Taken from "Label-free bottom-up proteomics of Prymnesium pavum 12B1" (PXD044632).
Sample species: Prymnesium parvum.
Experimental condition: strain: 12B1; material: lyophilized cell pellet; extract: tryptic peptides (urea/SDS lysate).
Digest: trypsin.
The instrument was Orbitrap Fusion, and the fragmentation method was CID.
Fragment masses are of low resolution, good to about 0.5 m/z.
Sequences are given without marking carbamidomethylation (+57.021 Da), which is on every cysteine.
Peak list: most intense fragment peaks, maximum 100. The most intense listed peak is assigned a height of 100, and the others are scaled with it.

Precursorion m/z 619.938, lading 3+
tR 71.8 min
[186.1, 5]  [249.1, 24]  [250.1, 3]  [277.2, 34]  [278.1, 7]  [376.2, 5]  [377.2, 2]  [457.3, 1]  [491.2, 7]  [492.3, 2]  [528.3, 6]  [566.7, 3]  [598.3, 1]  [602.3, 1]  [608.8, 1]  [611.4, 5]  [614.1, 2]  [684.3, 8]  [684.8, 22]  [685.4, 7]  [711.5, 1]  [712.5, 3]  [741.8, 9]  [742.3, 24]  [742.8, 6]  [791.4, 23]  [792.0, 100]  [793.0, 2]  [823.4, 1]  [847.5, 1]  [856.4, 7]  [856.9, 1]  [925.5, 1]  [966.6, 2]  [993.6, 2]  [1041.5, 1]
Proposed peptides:
* FEVDPTENYHNYAMK	90%
Mods: none; Chemical formula: C83H116N20O27S; Matched intensity: 32%; Precursor neutral mass: 1856.792 Da; Residues the ladder does not order: F1-E2, P5-K15
Labelled peaks:
249.1 a2
277.2 b2
376.2 b3
377.2 b3 13C
491.2 b4
492.3 b4 13C
684.3 y11^2+
742.3 y12^2+